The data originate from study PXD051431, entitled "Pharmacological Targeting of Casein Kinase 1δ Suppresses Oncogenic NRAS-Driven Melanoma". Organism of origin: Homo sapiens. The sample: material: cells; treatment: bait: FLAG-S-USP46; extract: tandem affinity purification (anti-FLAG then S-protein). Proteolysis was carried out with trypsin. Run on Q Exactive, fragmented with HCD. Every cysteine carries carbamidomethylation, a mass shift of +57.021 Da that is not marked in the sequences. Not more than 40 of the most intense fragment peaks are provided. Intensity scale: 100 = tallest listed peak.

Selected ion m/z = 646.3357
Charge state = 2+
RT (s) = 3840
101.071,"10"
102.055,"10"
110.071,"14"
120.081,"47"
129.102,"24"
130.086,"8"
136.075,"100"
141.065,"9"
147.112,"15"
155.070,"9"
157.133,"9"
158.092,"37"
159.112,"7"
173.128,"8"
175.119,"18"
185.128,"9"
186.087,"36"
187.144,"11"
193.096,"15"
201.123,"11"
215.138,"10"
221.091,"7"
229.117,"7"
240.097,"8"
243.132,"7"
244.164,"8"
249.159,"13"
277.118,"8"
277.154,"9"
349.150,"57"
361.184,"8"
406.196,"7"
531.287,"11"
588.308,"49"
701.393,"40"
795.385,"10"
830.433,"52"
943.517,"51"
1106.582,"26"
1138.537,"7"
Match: NAYLELGGLGER
Match confidence: 0.99
Chemical formula: C56H90N16O19
Theoretical neutral mass: 1290.6568 Da
Explained intensity: 67%
Observed mass: 1290.657 Da
Cleavage: one end was not made by the enzyme
Peak annotations: {"175.119": "y1 +R", "361.184": "y3 +GE", "531.287": "y5 +GL", "588.308": "y6 +G", "701.393": "y7 +L", "830.433": "y8 +E", "943.517": "y9 +L", "1106.582": "y10 +Y", "186.087": "b2 +NA", "349.150": "b3 +Y", "158.092": "a2", "215.138": "internal-LE-CO", "243.132": "internal-LE", "249.159": "internal-YL-CO", "277.154": "internal-YL", "406.196": "internal-YLE", "102.055": "Imm-E", "136.075": "Imm-Y"}